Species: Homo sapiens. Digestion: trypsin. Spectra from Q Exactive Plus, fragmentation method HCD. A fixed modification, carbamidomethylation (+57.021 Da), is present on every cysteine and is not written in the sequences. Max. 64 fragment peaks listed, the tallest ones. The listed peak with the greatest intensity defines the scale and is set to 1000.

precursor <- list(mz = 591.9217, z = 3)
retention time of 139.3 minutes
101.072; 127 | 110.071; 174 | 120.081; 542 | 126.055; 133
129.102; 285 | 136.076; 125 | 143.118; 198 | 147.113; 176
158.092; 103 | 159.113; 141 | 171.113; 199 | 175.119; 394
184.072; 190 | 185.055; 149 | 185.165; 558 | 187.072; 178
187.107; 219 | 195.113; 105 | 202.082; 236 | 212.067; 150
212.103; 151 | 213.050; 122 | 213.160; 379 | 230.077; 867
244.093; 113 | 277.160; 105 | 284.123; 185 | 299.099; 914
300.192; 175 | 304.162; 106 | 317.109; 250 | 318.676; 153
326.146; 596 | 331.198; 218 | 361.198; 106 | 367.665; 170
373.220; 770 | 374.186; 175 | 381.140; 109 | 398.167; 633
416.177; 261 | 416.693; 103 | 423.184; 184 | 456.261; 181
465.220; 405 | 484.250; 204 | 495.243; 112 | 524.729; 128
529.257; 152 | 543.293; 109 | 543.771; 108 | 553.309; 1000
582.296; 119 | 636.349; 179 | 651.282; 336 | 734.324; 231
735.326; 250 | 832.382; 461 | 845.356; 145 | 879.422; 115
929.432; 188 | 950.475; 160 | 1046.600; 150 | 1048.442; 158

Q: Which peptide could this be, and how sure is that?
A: NDSVIVADQT(ph)PT(ph)PTR
How sure: 99%

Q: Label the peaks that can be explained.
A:
mz,ion
175.12,y1
373.22,y3
651.28,y5
326.15,y5(2+)
230.08,b2
317.11,b3
416.18,b4
529.26,b5
158.09,y1-NH3
553.31,y5-H3PO4
277.16,y5-H3PO4(2+)
734.32,y6-H3PO4
367.67,y6-H3PO4(2+)
1048.44,y9-H3PO4
524.73,y9-H3PO4(2+)
212.07,b2-H2O
213.05,b2-NH3
299.10,b3-H2O
398.17,b4-H2O
202.08,a2
143.12,int(VA-CO)
159.11,int(SV-CO)
171.11,int(VA)
185.17,int(VI-CO)
187.07,int(AD)
187.11,int(SV)
213.16,int(VI)
244.09,int(DQ)
300.19,int(SVI)
101.07,imm(Q)

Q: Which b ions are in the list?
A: b2, b3, b4 and b5.

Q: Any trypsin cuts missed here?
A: It has none.

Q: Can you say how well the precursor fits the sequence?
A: The deviation from the calculated m/z of 591.9201 is +2.8 ppm.

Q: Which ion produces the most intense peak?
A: The signal at m/z 553.309 is annotated y5-H3PO4: the last 5 residues (PTPTR), charge 1+ after loss of phosphoric acid.